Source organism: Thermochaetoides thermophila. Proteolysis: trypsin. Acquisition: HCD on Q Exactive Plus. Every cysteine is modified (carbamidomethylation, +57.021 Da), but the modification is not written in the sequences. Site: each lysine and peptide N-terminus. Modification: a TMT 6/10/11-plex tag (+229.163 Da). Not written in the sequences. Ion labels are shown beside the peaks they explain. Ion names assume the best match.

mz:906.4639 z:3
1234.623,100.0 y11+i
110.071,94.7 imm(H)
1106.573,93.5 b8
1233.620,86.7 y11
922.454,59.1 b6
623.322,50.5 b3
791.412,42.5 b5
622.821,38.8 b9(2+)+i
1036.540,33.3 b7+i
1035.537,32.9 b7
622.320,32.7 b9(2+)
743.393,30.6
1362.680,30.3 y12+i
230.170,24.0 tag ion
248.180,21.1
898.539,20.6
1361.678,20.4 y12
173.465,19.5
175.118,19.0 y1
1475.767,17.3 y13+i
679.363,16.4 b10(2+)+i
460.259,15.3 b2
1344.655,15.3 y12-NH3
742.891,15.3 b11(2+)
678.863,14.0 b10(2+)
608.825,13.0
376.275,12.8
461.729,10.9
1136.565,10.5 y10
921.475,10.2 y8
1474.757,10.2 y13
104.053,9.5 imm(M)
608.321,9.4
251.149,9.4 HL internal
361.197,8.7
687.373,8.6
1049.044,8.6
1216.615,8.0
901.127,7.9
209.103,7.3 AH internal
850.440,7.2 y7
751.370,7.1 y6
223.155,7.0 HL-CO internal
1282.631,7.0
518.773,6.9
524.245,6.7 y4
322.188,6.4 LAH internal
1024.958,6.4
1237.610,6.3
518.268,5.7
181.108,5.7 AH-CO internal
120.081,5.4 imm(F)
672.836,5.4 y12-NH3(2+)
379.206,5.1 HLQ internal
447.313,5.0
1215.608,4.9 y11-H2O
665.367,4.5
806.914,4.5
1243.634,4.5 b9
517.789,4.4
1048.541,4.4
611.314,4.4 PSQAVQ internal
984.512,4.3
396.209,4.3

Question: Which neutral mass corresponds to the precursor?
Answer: A neutral mass of 2716.370 Da follows from (m/z − 1.00728) × 3.

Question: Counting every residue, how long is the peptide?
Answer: Number of residues: 22.

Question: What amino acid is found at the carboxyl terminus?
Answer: R (arginine).

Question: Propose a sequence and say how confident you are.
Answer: TEYPAMLAHLQPSQAVQVFSDR
Estimated confidence: firm